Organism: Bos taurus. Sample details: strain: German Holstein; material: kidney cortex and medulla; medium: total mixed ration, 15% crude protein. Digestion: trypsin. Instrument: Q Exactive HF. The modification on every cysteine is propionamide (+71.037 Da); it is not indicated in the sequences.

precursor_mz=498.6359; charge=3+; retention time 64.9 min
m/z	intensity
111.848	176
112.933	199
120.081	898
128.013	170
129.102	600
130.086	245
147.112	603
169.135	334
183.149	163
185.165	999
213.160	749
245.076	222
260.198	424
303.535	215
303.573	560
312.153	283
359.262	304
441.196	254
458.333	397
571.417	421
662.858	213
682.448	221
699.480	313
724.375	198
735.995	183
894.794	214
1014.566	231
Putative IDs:
#1 VIAPVDEAQLVVLK	99%
Modified residues: none
Error: -0.4 ppm
Explained intensity: 66%
Bond coverage: 9 of 13
Measured neutral mass: 1492.886 Da
Residues whose order the peaks leave open: V1-I2, A3-V5, D6-E7
Fragment matches:
147.11	y1 +K
260.20	y2 +L
359.26	y3 +V
458.33	y4 +V
571.42	y5 +L
699.48	y6 +Q
1014.57	y9 +DEA
213.16	b2 +VI
724.38	b7
129.10	y1-H2O
130.09	y1-NH3
682.45	y6-NH3
185.17	a2
245.08	int(DE)
312.15	int(PVD)
441.20	int(PVDE)